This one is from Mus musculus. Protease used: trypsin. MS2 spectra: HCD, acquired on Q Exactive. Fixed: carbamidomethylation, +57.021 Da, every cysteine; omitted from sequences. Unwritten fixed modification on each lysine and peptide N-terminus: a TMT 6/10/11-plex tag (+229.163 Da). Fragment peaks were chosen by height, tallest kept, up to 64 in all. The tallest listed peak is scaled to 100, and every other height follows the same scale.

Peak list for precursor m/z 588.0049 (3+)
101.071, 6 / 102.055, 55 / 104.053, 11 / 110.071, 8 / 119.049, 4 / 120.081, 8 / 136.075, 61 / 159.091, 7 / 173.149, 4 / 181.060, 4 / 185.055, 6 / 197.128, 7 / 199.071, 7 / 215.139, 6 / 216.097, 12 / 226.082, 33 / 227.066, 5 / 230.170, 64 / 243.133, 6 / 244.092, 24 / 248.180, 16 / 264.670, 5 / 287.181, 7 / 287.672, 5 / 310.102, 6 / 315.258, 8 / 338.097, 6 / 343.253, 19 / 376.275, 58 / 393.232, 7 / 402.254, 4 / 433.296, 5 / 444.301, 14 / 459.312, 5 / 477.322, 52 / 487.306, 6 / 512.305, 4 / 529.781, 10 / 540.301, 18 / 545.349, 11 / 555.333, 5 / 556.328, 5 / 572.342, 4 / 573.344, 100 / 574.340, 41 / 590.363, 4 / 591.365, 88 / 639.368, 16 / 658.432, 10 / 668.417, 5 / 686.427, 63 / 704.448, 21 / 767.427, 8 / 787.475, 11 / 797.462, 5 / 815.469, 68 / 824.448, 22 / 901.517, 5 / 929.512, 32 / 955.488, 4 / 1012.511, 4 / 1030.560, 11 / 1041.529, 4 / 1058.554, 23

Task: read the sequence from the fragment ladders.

The precursor, m/z 588.0049 with charge state 3+, has neutral mass 1760.993 Da.

The y-ion series, read from the C-terminus, with a start of 19.018 (water plus a proton):
y1 376.275: +357.257 = K(+229.16)
y2 477.322: +101.047 = T
y3 591.365: +114.043 = N
y4 704.448: +113.083 = L/I
From the end of the y ladder to the whole peptide (MH+): 1057.55 = residues not identified by this step

b series, read from the N-terminus, starting from a proton (1.007):
b1 343.253: +342.246 = L/I with the terminal +229.16
b2 444.301: +101.048 = T
b3 573.344: +129.043 = E
b4 686.427: +113.083 = L/I
b5 815.469: +129.042 = E
b6 929.512: +114.043 = N
b7 1058.554: +129.042 = E

It matches LTELENELNTK, which is 1760.993 Da by calculation. Telling L from I takes more than these masses.

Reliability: 99%
What each peak is:
m/z 102.055: Imm-E
m/z 215.139: internal EL-CO
m/z 216.097: internal NT
m/z 226.082: internal EN-H2O
m/z 230.170: cleaved tag
m/z 243.133: internal EL
m/z 244.092: internal EN
m/z 287.181: y3-H2O++
m/z 287.672: y3-NH3++
m/z 315.258: a1
m/z 343.253: b1
m/z 376.275: y1
m/z 444.301: b2
m/z 459.312: y2-H2O
m/z 477.322: y2
m/z 529.781: y7-H2O++
m/z 545.349: a3
m/z 555.333: b3-H2O
m/z 573.344: b3
m/z 574.340: y3-NH3
m/z 591.365: y3
m/z 658.432: a4
m/z 668.417: b4-H2O
m/z 686.427: b4
m/z 704.448: y4
m/z 787.475: a5
m/z 797.462: b5-H2O
m/z 815.469: b5
m/z 901.517: a6
m/z 929.512: b6
m/z 1030.560: a7
m/z 1041.529: b7-NH3
m/z 1058.554: b7